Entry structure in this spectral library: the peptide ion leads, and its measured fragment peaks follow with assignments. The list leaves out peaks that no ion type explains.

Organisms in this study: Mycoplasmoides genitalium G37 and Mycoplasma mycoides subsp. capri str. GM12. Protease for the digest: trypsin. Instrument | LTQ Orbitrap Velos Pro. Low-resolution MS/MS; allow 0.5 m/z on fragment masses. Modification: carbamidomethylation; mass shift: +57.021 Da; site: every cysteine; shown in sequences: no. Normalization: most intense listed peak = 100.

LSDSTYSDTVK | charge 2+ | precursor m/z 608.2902
298.2	8	b3-H2O
316.2	11	b3
403.2	9	b4
462.3	15	y4
486.3	14	b5-H2O
504.3	12	b5
543.0	10	y10-H2O++
549.4	28	y5
551.9	9	y10++
599.4	76	precursor-H2O++
649.5	9	b6-H2O
667.5	9	b6
712.4	82	y6
713.5	23	y6 13C
813.5	39	y7
814.6	18	y7 13C
900.6	39	y8
901.6	16	y8 13C
1015.6	100	y9
1016.7	65	y9 13C
1051.5	10	b10-H2O
1069.6	8	b10
1084.7	8	y10-H2O
1102.7	34	y10
1103.8	23	y10 13C
How sure: near certain, 99%